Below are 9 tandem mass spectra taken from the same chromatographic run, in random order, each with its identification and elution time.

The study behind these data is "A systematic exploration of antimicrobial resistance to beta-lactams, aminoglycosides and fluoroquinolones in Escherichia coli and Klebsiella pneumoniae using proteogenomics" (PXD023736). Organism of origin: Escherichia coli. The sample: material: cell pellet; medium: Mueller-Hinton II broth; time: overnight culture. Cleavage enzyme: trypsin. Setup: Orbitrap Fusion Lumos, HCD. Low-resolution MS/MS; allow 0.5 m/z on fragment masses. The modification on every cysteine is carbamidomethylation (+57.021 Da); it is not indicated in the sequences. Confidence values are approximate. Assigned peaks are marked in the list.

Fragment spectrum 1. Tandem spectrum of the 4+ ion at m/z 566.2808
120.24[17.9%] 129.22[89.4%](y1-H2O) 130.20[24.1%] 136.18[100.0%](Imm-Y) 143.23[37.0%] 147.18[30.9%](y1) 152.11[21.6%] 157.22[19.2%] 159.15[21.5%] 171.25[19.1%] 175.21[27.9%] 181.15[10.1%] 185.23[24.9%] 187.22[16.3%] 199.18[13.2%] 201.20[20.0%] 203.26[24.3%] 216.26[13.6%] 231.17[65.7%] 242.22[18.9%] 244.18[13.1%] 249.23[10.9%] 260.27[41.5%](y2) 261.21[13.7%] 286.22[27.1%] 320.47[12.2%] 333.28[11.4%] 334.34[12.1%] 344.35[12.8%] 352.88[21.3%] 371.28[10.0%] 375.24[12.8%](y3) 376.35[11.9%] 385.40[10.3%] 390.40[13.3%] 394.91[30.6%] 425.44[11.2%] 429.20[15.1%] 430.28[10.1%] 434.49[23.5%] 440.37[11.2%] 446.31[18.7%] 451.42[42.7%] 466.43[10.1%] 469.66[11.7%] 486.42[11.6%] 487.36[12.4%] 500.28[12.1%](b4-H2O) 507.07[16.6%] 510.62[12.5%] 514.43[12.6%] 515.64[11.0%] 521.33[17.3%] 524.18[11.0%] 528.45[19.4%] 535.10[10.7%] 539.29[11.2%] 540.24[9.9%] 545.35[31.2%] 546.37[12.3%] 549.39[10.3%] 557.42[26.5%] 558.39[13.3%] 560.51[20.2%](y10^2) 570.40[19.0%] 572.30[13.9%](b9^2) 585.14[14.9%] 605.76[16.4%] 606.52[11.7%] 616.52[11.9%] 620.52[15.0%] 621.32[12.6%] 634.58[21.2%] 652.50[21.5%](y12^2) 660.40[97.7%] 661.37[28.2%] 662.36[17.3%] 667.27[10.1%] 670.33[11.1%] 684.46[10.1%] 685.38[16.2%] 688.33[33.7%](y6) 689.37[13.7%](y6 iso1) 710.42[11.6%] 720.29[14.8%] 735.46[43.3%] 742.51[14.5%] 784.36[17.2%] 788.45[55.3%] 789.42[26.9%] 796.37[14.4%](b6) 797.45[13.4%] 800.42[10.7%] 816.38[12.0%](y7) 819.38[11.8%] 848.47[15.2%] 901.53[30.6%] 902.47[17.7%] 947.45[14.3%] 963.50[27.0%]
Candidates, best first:
- M(+15.99)ELKDYYAIM(+15.99)GVKPTDDLK | 99%
tR = 36.8 min

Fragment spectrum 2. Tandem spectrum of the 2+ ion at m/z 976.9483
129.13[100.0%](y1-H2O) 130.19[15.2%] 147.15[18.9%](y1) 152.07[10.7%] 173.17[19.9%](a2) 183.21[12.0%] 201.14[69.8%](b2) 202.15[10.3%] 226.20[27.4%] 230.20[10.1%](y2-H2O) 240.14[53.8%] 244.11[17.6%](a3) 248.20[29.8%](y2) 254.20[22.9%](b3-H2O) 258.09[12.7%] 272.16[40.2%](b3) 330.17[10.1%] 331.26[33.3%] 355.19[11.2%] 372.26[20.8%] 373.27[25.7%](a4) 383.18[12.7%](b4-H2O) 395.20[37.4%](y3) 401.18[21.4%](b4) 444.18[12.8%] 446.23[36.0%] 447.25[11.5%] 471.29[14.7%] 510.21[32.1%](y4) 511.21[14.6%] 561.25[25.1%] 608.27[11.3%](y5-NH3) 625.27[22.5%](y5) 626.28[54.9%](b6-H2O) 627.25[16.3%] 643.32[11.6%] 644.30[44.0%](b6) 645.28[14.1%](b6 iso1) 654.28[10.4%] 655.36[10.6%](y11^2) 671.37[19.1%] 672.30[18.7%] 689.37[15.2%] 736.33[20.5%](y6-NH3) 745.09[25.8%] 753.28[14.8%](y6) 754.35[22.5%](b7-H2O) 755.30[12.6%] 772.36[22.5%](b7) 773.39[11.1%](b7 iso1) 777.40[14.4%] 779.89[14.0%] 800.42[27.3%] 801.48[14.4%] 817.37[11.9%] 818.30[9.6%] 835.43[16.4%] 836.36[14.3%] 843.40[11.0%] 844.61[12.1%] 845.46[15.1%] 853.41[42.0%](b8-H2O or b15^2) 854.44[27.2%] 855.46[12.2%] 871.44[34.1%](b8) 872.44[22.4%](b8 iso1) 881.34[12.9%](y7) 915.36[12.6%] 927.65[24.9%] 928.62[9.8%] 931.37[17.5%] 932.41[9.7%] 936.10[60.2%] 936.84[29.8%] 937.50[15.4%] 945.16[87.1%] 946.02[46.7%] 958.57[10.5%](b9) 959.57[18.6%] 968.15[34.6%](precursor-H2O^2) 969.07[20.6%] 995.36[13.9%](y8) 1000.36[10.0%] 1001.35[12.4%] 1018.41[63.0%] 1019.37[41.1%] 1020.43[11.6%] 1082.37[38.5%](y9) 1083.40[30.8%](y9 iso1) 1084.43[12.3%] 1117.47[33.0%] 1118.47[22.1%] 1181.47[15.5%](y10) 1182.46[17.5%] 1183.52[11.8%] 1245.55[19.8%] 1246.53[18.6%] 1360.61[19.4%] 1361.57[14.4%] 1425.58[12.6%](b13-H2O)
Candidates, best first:
- EAAEKDKVSNQQDDM(+15.99)TK | 99%
tR = 2.6 min

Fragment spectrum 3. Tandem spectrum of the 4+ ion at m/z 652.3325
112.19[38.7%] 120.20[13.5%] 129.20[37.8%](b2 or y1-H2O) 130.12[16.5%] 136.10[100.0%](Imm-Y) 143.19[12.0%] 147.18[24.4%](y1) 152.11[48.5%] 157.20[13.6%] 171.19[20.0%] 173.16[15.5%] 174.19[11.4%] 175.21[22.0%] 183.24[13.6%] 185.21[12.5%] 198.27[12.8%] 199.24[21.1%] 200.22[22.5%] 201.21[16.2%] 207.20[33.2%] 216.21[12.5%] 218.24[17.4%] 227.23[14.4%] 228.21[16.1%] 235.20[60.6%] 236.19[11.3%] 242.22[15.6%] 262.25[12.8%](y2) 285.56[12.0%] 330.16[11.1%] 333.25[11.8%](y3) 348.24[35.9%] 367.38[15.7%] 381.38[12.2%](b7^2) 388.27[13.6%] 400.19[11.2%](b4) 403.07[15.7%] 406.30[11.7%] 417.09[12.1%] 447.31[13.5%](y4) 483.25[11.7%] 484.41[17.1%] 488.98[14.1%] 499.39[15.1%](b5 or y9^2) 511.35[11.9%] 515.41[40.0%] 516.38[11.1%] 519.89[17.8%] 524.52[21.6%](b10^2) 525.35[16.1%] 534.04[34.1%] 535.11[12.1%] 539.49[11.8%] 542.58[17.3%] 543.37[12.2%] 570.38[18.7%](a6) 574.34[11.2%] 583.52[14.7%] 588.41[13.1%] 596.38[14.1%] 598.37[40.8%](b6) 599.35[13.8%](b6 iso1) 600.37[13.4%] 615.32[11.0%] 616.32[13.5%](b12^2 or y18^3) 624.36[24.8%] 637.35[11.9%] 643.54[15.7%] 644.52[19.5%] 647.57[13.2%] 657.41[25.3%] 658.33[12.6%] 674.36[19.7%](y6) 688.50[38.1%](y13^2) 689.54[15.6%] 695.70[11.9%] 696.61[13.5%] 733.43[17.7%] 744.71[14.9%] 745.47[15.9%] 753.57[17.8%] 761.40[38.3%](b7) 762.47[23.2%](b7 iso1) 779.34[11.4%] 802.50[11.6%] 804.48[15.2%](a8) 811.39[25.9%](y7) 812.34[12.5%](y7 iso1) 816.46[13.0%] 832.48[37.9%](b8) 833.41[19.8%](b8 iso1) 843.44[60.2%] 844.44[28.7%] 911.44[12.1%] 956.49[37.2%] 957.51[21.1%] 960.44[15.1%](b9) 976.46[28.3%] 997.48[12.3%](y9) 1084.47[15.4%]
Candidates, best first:
- AGDRVVYAQSALGAYSSVHNINADK | 99%
tR = 36.7 min

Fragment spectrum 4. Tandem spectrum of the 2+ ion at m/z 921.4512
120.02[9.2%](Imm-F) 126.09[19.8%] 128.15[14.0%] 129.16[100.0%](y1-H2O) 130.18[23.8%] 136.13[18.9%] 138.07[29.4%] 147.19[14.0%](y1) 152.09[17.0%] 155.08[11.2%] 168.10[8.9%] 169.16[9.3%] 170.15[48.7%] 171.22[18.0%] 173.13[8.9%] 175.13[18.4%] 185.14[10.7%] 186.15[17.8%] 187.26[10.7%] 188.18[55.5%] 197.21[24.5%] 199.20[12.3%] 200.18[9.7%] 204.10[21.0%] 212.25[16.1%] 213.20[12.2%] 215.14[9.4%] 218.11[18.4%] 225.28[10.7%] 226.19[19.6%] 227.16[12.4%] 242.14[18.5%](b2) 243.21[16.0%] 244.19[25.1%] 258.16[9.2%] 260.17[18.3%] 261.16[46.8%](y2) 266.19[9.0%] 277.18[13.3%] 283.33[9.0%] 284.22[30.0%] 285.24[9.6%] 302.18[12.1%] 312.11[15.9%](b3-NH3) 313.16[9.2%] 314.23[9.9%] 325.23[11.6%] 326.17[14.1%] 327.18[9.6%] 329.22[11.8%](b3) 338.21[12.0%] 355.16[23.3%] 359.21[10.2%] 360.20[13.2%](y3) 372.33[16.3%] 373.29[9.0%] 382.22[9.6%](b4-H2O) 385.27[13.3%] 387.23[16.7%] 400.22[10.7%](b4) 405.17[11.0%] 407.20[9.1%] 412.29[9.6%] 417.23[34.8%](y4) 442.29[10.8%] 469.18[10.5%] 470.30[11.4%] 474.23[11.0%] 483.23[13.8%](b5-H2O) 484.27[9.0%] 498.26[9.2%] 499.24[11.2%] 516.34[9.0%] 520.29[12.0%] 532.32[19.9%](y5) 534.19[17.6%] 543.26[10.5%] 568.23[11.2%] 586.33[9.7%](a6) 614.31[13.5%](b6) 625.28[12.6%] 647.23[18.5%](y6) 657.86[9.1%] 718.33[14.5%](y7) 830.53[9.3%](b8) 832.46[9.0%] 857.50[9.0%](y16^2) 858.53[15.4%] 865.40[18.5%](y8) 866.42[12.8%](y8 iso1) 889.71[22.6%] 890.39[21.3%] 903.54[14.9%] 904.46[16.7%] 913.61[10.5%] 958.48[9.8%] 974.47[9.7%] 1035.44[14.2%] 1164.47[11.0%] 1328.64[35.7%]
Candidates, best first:
- KLSATLESM(+15.99)FADDGVNK | 99%
tR = 33.4 min

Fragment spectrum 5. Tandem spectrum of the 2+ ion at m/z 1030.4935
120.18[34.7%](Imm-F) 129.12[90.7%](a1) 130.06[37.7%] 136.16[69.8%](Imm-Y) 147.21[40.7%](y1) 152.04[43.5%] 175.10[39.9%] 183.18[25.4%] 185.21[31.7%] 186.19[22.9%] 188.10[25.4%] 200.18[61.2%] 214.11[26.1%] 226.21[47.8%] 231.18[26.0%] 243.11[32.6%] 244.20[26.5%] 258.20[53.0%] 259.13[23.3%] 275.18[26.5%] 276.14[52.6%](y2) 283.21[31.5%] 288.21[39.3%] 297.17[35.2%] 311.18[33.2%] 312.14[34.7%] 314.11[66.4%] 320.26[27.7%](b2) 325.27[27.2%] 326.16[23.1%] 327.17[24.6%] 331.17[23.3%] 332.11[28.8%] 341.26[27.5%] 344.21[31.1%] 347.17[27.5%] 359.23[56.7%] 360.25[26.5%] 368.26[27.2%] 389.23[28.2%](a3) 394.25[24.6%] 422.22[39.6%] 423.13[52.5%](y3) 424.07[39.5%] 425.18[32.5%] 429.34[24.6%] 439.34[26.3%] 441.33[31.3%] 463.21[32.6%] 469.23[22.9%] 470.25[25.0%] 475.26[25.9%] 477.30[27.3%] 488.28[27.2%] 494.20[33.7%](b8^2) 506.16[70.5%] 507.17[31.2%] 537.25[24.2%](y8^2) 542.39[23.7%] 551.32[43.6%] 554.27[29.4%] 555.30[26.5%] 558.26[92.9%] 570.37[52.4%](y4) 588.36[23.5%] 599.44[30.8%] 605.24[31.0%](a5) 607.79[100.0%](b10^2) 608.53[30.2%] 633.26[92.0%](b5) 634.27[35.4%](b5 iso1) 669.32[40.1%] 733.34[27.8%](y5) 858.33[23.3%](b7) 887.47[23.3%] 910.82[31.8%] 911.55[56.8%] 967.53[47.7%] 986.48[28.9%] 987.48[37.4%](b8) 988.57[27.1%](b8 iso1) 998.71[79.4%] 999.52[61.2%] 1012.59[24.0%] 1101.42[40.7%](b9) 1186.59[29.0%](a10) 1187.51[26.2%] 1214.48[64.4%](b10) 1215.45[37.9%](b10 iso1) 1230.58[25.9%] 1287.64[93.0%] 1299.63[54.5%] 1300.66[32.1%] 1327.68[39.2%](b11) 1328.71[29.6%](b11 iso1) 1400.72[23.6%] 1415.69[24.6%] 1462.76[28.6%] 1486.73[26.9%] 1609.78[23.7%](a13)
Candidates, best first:
- RYPSEPQENLLYFM(+15.99)EK | 99%
tR = 41.4 min

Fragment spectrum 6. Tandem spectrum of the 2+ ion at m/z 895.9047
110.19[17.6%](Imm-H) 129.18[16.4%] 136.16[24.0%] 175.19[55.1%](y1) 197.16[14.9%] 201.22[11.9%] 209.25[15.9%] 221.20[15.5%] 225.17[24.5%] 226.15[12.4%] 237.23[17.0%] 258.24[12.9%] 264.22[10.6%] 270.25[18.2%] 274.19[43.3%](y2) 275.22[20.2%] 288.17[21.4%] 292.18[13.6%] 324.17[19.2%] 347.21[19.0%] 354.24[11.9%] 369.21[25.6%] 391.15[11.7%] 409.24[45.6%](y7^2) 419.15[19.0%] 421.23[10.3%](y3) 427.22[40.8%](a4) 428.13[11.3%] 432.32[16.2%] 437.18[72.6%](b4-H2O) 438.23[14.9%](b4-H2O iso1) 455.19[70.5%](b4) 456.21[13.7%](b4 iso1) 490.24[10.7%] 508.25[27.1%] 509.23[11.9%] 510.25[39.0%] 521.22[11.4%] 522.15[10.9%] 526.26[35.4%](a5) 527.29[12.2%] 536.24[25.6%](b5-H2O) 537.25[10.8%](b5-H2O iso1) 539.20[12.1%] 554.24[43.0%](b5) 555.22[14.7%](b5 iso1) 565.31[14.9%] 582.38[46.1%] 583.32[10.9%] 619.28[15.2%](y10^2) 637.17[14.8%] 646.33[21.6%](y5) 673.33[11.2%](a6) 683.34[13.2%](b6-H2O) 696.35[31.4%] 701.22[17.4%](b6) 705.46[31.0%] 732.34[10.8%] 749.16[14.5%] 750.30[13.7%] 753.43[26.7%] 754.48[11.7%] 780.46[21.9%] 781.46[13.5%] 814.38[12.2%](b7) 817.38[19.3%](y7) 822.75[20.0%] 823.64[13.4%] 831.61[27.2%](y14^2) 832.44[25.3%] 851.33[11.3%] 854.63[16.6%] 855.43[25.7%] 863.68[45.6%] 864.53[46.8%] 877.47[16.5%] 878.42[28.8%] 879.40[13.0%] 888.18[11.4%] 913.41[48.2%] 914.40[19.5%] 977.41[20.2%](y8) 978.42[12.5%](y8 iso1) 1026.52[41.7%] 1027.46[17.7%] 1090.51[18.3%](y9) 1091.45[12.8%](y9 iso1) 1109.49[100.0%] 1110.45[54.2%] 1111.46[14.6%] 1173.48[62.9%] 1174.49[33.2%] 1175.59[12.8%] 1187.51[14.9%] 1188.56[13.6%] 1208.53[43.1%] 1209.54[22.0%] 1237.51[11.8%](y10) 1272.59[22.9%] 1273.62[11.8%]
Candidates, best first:
- ETSHVM(+15.99)LCGNPQM(+15.99)VR | 99%
tR = 14.9 min

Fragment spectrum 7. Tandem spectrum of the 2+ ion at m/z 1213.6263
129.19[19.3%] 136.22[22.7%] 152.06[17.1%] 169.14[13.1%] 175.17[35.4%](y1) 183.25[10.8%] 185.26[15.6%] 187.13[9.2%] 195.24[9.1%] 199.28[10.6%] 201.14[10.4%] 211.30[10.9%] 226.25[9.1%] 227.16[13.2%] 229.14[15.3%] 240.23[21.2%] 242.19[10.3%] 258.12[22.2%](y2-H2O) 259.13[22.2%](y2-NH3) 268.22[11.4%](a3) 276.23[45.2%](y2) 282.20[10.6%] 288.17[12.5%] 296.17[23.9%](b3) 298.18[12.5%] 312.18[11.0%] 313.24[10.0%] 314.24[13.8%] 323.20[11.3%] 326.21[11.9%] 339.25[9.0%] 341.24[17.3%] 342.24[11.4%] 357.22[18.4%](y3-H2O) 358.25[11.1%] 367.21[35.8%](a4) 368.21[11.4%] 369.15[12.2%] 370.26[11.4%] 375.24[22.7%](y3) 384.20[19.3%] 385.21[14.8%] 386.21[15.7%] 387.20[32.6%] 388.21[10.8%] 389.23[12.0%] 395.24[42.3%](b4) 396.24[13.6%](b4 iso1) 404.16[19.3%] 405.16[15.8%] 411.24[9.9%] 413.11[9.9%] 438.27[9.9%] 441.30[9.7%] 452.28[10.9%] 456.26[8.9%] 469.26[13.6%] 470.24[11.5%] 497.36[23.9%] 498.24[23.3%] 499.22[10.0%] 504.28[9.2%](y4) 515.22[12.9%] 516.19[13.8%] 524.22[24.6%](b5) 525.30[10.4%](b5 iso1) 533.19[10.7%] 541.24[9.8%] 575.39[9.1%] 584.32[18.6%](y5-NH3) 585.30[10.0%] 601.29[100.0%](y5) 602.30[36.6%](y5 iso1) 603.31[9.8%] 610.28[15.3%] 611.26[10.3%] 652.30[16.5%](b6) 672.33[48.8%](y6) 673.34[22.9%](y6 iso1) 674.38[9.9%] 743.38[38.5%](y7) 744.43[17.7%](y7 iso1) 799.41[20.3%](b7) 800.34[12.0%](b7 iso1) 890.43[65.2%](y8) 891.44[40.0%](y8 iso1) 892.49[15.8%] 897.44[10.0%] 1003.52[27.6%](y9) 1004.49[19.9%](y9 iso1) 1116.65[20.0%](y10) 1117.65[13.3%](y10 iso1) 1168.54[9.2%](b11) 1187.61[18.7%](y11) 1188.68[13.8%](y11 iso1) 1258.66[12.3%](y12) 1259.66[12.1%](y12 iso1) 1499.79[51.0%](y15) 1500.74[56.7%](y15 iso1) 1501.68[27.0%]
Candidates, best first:
- (-17.03)-QALVEQM(+15.99)QPGSAALIFAAPEVTR | 99%
tR = 76.8 min

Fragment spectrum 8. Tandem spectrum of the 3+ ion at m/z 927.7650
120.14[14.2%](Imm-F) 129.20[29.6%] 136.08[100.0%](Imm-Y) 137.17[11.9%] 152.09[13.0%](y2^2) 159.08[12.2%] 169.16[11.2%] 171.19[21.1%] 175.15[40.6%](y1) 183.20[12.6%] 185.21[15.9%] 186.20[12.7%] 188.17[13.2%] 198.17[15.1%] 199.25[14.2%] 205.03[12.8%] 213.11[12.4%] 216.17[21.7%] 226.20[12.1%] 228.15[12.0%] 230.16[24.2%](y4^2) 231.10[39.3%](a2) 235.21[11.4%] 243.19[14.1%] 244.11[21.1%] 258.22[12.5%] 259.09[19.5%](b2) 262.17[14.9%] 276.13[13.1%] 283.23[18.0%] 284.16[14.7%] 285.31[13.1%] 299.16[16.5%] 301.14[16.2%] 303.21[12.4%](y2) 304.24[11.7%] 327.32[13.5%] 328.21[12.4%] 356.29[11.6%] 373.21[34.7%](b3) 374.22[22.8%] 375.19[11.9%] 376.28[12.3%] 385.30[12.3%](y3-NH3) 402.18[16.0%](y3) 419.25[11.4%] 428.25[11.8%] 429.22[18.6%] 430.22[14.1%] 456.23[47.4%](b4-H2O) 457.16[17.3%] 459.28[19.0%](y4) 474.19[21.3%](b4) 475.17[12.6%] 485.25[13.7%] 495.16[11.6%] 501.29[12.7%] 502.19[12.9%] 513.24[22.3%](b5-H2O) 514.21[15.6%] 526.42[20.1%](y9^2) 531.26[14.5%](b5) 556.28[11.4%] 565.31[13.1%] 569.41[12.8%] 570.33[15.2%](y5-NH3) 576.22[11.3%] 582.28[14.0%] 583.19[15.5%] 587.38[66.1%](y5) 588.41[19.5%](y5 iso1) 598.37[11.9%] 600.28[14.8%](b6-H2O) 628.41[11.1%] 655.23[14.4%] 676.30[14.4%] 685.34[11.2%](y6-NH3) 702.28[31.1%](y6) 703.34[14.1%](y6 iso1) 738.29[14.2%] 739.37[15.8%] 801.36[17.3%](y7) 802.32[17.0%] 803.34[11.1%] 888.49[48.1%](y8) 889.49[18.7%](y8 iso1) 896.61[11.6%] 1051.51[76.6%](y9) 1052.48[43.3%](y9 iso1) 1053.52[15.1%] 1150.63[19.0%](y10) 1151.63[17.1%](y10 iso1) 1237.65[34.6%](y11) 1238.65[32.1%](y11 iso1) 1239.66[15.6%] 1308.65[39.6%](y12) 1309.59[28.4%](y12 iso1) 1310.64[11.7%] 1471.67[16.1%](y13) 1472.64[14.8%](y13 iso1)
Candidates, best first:
- (-17.03)-QFNTGSQTADNYYASVYSVDQGVKR | 99%
tR = 54.2 min

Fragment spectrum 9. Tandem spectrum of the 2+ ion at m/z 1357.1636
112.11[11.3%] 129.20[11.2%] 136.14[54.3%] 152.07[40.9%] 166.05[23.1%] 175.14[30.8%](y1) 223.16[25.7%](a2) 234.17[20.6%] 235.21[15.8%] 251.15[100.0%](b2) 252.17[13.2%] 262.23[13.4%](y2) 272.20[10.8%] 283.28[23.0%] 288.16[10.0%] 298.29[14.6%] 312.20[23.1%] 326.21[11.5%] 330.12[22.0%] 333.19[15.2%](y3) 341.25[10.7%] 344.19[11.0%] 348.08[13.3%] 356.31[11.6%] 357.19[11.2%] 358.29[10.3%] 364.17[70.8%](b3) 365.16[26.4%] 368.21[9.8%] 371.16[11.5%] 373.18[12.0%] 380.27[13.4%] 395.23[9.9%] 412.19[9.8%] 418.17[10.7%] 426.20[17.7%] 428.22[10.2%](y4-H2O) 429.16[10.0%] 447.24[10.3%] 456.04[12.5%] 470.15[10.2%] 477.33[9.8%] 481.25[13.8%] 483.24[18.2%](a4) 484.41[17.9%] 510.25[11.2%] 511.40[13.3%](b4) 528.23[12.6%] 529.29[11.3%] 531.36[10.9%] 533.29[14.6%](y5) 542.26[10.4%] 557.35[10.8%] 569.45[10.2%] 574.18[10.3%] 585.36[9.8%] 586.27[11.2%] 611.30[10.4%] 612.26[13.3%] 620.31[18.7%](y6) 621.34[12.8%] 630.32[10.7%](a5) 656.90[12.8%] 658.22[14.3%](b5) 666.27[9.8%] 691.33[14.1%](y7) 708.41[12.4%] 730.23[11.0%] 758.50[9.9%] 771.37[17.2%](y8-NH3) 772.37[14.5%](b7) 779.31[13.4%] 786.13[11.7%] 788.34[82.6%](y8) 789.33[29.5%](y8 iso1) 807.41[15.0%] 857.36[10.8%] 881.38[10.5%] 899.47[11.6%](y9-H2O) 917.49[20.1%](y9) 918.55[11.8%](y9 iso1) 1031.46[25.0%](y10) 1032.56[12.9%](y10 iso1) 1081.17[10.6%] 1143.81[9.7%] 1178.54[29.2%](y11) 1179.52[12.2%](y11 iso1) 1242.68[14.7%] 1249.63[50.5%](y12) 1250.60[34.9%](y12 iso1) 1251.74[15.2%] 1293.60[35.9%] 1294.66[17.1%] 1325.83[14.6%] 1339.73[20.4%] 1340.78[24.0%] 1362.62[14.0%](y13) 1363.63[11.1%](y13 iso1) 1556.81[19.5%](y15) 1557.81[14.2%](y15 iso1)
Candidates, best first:
- IHLFM(+15.99)GGVGNDGHIAFNEPASSLASR | 99%
tR = 47.5 min